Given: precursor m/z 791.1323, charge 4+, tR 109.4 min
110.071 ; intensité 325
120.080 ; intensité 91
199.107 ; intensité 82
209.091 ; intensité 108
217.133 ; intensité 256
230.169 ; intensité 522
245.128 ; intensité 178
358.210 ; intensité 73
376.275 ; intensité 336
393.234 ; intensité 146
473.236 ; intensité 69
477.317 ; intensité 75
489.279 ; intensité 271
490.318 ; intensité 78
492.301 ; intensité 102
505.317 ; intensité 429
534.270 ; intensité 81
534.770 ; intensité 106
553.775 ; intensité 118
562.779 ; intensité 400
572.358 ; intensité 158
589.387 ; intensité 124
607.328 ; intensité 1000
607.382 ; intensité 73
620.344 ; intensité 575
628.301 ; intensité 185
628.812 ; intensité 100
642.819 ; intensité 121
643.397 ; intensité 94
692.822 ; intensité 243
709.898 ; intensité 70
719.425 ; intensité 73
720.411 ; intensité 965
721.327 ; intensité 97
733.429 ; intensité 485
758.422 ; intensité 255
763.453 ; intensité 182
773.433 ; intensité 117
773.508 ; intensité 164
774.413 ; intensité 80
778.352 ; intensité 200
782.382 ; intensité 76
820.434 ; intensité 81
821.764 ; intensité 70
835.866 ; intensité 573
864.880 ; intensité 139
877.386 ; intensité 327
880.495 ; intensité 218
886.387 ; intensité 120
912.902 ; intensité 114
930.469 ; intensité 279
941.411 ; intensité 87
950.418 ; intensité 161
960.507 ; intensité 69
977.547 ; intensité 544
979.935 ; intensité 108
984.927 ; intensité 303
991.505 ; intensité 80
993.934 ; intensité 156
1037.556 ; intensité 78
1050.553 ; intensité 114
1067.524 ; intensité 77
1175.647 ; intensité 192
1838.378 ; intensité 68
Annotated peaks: 376.28 = y1; 505.32 = y2; 620.34 = y3; 733.43 = y4; 880.50 = y5; 977.55 = y6; 489.28 = y6(2+); 1175.65 = y8; 572.36 = b4; 643.40 = b5; 758.42 = b6; 930.47 = b8; 1067.52 = b9; 534.27 = b9(2+); 562.78 = b10(2+); 628.30 = b11(2+); 692.82 = b12(2+); 721.33 = b13(2+); 778.35 = b14(2+); 835.87 = b15(2+); 886.39 = b16(2+); 950.42 = b18(2+); 993.93 = b19(2+); 358.21 = y4-18(2+); 553.78 = b10-18(2+); 877.39 = b16-18(2+); 912.90 = b17-18(2+); 941.41 = b18-18(2+); 984.93 = b19-18(2+); 199.11 = internal PT; 217.13 = internal PF-28; 245.13 = internal PF; 473.24 = internal PFLD; 110.07 = imm. H; 120.08 = imm. F; 230.17 = whole tag; 534.77 = b9(2+) iso1
Potential peptides:
* (+229.16)-ATGLAN(+0.98)GDHGMEGNDTAGSPTPFLDEK(+229.16) 99%
Matched intensity: 66%
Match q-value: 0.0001
Protein: Microtubule-associated protein (MAP4, A0ABI8AQJ9)
Organism: Felis catus
Neutral mass: 3160.500 Da
Order not fixed by the main ion series: A1-L4, G7-D8, A17-G18, P20-T21

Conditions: In terms of species, the sample is from Felis catus. Sample details: material: kidney cortex. For digestion, trypsin was used. The peptides were measured on Orbitrap Fusion Lumos.